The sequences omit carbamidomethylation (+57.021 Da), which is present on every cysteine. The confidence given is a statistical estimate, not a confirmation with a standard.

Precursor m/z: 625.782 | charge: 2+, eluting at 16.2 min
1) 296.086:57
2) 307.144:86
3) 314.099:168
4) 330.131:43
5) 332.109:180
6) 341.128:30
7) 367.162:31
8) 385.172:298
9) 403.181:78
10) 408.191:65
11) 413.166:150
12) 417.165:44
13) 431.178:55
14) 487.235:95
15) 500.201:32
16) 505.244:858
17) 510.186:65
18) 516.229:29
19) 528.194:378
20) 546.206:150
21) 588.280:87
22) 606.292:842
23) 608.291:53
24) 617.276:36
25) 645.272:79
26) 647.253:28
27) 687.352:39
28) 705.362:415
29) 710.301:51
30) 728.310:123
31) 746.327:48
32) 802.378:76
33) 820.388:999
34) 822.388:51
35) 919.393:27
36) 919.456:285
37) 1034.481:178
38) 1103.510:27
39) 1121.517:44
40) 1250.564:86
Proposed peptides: {"ESDVDVTPTCK": 0.99}
Chemical formula: C50H83N13O22S | Calculated mass: 1249.5496 Da | Intensity explained: 88% | Bond coverage: 9 of 10 | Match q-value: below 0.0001 | Protein match: Acetyl-coenzyme A carboxylase carboxyl transferase subunit alpha (accA, A5FNY7) | Position in protein: 26-36 | Species: Flavobacterium johnsoniae | Observed mass: 1249.549 Da | Residues the ladder does not order: C10-K11
Ion assignments:
1) 296.086:57 none
2) 307.144:86 y2
3) 314.099:168 b3-H2O
4) 330.131:43 internal-DVD
5) 332.109:180 b3
6) 341.128:30 none
7) 367.162:31 none
8) 385.172:298 none
9) 403.181:78 a4
10) 408.191:65 y3
11) 413.166:150 b4-H2O
12) 417.165:44 internal-SDVD
13) 431.178:55 b4
14) 487.235:95 y4-H2O
15) 500.201:32 none
16) 505.244:858 y4
17) 510.186:65 none
18) 516.229:29 none
19) 528.194:378 b5-H2O
20) 546.206:150 b5
21) 588.280:87 y5-H2O
22) 606.292:842 y5
23) 608.291:53 none
24) 617.276:36 a6
25) 645.272:79 b6
26) 647.253:28 none
27) 687.352:39 y6-H2O
28) 705.362:415 y6
29) 710.301:51 none
30) 728.310:123 b7-H2O
31) 746.327:48 b7
32) 802.378:76 y7-H2O
33) 820.388:999 y7
34) 822.388:51 none
35) 919.393:27 none
36) 919.456:285 y8
37) 1034.481:178 y9
38) 1103.510:27 y10-H2O
39) 1121.517:44 y10
40) 1250.564:86 parent

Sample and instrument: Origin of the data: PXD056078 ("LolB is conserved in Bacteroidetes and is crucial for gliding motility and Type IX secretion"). The specimen is from Flavobacterium johnsoniae. Peptides were generated by digestion with trypsin. MS/MS acquired on timsTOF Pro.